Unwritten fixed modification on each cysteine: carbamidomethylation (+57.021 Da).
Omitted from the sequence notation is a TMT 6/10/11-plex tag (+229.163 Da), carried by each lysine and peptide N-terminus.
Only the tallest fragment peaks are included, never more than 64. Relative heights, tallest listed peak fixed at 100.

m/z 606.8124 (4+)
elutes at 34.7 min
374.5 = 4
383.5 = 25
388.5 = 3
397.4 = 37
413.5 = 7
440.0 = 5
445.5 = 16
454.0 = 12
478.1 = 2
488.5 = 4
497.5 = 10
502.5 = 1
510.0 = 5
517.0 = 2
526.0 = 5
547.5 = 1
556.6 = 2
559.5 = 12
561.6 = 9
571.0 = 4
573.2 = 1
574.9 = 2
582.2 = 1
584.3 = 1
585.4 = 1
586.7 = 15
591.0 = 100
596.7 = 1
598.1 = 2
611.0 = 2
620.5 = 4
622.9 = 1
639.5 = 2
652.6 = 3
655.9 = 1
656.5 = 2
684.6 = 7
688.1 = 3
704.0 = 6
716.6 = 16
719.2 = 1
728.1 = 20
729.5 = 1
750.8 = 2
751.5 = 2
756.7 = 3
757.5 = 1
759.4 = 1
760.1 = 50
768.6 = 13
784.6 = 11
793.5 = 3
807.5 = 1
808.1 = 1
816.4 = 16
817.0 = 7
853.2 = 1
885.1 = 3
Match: SQGGPHLSGAVGEEIRPSM(+15.99)NR
Certainty: firm, 99%
Molecular formula: C97[13C]4H167N32[15N]O34S | Calculated mass: 2423.2178 Da | Matched intensity: 42% | Cleavages seen: 12 of 20 | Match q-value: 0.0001 | From protein: GRB2-related adapter protein 2 (GRAP2, O75791) | Protein positions: 164-184 | Protein's organism: Homo sapiens | Observed mass: 2423.220 Da | Residues whose order the peaks leave open: S1-Q2, G12-E13, I15-R16, P17-R21
Peaks accounted for: 760.1: y14²⁺, 397.4: b6²⁺, 445.5: b2, 716.6: y13²⁺, 768.6: b14²⁺, 559.5: b4, 454.0: b7²⁺, 497.5: b8²⁺, 561.6: b10²⁺, 704.0: b13²⁺, 620.5: y5, 793.5: b6, 652.6: y11²⁺, 688.1: y12²⁺, 885.1: y16²⁺, 611.0: b11²⁺, 656.5: b5

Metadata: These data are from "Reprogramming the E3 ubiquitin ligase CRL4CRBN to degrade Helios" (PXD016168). Organism: Homo sapiens. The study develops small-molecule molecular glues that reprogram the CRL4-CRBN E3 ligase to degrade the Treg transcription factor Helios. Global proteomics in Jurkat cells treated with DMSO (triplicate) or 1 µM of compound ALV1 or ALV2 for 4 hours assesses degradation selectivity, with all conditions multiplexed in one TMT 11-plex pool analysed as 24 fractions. The sample: run type: fraction series; strain: Jurkat; material: cells; health: T-cell acute lymphoblastic leukemia cell line; time: 4 hours; tmt channels: vehicle (DMSO) x3, ALV1 1 µM, ALV2 1 µM; fraction: 14. Protein cleavage by trypsin. MS instrument: Orbitrap Fusion Lumos | fragmentation: CID. Fragments were measured at unit resolution, so match them within 0.5 m/z.